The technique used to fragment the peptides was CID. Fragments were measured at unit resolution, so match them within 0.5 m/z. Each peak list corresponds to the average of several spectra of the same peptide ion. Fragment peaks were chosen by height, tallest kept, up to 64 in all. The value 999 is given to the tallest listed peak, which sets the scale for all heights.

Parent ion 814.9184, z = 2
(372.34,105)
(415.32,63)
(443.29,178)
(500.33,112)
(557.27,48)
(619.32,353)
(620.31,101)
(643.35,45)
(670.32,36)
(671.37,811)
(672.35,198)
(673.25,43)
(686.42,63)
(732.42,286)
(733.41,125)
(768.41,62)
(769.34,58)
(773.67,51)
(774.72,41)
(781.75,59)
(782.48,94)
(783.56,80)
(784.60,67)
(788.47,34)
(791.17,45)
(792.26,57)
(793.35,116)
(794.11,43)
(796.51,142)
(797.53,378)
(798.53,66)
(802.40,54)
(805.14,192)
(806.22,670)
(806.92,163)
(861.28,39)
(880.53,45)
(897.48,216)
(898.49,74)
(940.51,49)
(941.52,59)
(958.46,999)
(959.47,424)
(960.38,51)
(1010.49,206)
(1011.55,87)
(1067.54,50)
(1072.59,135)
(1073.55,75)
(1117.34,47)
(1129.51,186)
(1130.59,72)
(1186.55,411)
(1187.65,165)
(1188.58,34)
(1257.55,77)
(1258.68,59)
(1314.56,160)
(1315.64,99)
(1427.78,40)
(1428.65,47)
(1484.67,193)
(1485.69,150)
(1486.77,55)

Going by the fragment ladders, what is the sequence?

For precursor m/z 814.9184 and charge 2+: neutral mass 1627.822 Da.

Reading the y ions from the C-terminus, with water plus a proton (19.018) as the start:
y(n) 619.32: +600.30 = a gap of unknown composition
y(n) 732.42: +113.10 = L/I
y(n) 958.46: +226.04 = perhaps E + P, or L/I + L/I (order unknown)
y(n) 1072.59: +114.13 = N
y(n) 1129.51: +56.92 = G
y(n) 1186.55: +57.04 = G
y(n) 1257.55: +71.00 = A
y(n) 1314.56: +57.01 = G
y(n) 1427.78: +113.22 = L/I
Spacing between the final y ion and MH+: 201.05 = G with the terminal +144.10

The b series is read from the N-terminus and starts from a proton (1.007):
b(n) 372.34: +371.33 = perhaps A + R, or L/I + N, or Q + V, after taking off the terminal +144.10 (order unknown)
b(n) 443.29: +70.95 = A
b(n) 500.33: +57.04 = G
b(n) 557.27: +56.94 = G
b(n) 671.37: +114.10 = N
b(n) 768.41: +97.04 = P
b(n) 897.48: +129.07 = E
b(n) 1010.49: +113.01 = L/I
b(n) 1067.54: +57.05 = G
Interval from the last b ion to the full peptide (MH+ less H2O): 543.28 = a gap of unknown composition

Combined: (itraq4)-GLGAGGNPELG<gap 543.28>. These steps give only the mass of each gap. L is written for L/I.

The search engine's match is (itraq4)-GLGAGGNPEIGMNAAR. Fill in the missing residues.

The gap of 543.28 is MNAAR, calculated 543.259.
Total: 1627.822 Da calculated, 1627.822 Da from the precursor.

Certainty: almost certain
Peak annotations: 372.34 -> b3, 415.32 -> a4, 443.29 -> b4, 500.33 -> b5, 557.27 -> b6, 619.32 -> y6, 620.31 -> y6 iso1, 643.35 -> a7, 671.37 -> b7, 672.35 -> b7 iso1, 732.42 -> y7, 733.41 -> y7 iso1, 768.41 -> b8, 806.22 -> parent-H2O²⁺, 880.53 -> b9-NH3, 897.48 -> b9, 898.49 -> b9 iso1, 940.51 -> y9-H2O, 941.52 -> y9-NH3, 958.46 -> y9, 959.47 -> y9 iso1, 1010.49 -> b10, 1011.55 -> b10 iso1, 1067.54 -> b11, 1072.59 -> y10, 1073.55 -> y10 iso1, 1129.51 -> y11, 1130.59 -> y11 iso1, 1186.55 -> y12, 1187.65 -> y12 iso1, 1257.55 -> y13, 1258.68 -> y13 iso1, 1314.56 -> y14, 1315.64 -> y14 iso1, 1427.78 -> y15